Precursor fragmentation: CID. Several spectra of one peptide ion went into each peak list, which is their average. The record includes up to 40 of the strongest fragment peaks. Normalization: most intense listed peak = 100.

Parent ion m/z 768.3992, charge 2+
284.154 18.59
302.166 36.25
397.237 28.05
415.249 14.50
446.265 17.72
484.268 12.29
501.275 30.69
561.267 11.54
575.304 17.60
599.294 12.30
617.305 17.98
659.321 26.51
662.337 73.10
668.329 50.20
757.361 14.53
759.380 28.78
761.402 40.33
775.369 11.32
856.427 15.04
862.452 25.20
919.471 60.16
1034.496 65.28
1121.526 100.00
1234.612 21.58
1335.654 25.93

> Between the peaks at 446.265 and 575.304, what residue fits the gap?
Observed 129.039, residue mass 129.043, matched to glutamate (E).

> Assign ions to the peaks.
- 446.265: y4
- 575.304: y5
- 662.337: y6
- 761.402: y7
- 862.452: y8
- 919.471: y9
- 1034.496: y10
- 1121.526: y11
- 561.267: y11 2+
- 1234.612: y12
- 1335.654: y13
- 668.329: y13 2+
- 302.166: b3
- 415.249: b4
- 617.305: b6
- 775.369: b8
- 659.321: y13-H2O 2+
- 284.154: b3-H2O
- 397.237: b4-H2O
- 484.268: b5-H2O
- 599.294: b6-H2O
- 757.361: b8-H2O
- 856.427: b9-H2O
- 759.380: prec-H2O 2+

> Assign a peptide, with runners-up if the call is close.
TVTLSDGTVSEGTLR
Certainty: 99%
Alternatives: -

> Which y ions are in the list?
y4, y5, y6, y7, y8, y9, y10, y11, y12 and y13.